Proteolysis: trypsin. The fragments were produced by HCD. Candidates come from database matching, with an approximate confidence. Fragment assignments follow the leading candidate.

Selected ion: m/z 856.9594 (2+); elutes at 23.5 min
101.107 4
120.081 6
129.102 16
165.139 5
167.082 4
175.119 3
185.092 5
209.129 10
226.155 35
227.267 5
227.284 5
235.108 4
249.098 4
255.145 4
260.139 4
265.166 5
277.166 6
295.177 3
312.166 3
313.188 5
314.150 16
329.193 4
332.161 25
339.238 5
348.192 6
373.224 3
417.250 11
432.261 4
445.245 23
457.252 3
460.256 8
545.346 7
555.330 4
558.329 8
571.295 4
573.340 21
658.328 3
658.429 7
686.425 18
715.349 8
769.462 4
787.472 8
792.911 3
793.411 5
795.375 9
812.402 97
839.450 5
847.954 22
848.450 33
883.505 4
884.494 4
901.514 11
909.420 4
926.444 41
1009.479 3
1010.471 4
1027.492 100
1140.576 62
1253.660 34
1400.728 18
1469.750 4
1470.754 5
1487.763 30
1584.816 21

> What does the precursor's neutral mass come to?
The expression (m/z − 1.00728) × 2 evaluates to 1711.904 Da.

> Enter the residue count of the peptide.
It has 16 residues.

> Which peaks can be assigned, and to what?
1027.49	y10
812.40	y8
1140.58	y11
926.44	y9
226.16	b2
1253.66	y12
848.45	prec-NH3^2+
1487.76	y14
332.16	internal PSF
445.25	internal PSFL
847.95	prec-H2O^2+
1584.82	y15
573.34	b5
686.43	b6
1400.73	y13
314.15	internal PSF-H2O
901.51	b8
209.13	b2-NH3
795.38	y8-NH3
715.35	y7
558.33	internal PSFLI
787.47	b7
460.26	b4
658.43	a6
545.35	a5
348.19	internal SFL
120.08	F immonium
185.09	internal PS
793.41	y15^2+ 13C
313.19	b3
1470.75	y14-H2O 13C
329.19	y3
555.33	b5-H2O
909.42	y9-NH3
1010.47	y10-NH3
167.08	internal PS-H2O
101.11	a1
883.51	b8-H2O
432.26	a4
884.49	b8-NH3
1469.75	y14-H2O
235.11	internal SF
571.30	y5
255.15	y2-NH3
769.46	b7-H2O
295.18	b3-H2O
1009.48	y10-H2O
175.12	y1
658.33	y6
457.25	y4
312.17	y3-NH3
792.91	y15^2+

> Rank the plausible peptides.
* KPSFLITNPGSNQGPR [high]